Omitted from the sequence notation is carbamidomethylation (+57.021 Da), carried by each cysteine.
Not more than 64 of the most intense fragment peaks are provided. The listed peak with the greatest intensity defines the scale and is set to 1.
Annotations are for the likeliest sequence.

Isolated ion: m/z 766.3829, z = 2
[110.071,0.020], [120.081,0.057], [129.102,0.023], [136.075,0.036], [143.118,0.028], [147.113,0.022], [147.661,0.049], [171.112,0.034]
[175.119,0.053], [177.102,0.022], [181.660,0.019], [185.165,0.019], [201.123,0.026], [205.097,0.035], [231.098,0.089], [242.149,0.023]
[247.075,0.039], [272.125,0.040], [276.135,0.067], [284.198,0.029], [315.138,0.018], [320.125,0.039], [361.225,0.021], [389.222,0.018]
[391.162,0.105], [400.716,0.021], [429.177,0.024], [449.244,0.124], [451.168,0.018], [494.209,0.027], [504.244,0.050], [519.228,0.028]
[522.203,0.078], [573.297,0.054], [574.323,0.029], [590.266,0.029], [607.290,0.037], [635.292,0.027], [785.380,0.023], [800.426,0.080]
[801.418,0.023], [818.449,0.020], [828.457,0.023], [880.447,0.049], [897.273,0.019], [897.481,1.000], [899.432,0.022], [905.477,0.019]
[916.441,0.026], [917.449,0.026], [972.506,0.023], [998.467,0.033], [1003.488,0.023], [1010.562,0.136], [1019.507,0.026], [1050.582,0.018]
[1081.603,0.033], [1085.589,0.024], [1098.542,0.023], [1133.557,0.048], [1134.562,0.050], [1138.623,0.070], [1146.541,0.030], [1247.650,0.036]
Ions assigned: 175.119: y1 +R, 361.225: y3 +SV, 574.323: y5 +VN, 800.426: y7 +PE, 400.716: y7²⁺, 897.481: y8 +P, 449.244: y8²⁺, 1010.562: y9 +L, 1081.603: y10 +A, 1138.623: y11 +G, 247.075: b2 +MD, 451.168: b4 +FG, 522.203: b5 +A, 635.292: b6 +L, 880.447: y8-NH3, 494.209: a5, 607.290: a6, 177.102: int(FG-CO), 205.097: int(FG), 242.149: int(GAL), 276.135: int(FGA), 320.125: int(DFG), 389.222: int(FGAL), 391.162: int(DFGA), 120.081: imm. F
Proposed sequence: MDFGALPPEVNSVR
Probability: 99%
Modifications: none; Chemical formula: C67H106N18O21S; Bond coverage: 9 of 13; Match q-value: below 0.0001; Organism: Mycobacterium tuberculosis; Measured neutral mass: 1530.751 Da

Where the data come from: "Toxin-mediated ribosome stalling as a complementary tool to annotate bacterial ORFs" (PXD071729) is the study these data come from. The sample originates from Mycobacterium tuberculosis H37Rv. The protein sample was treated with trypsin for digestion. Mass spectrometer used: Orbitrap Eclipse.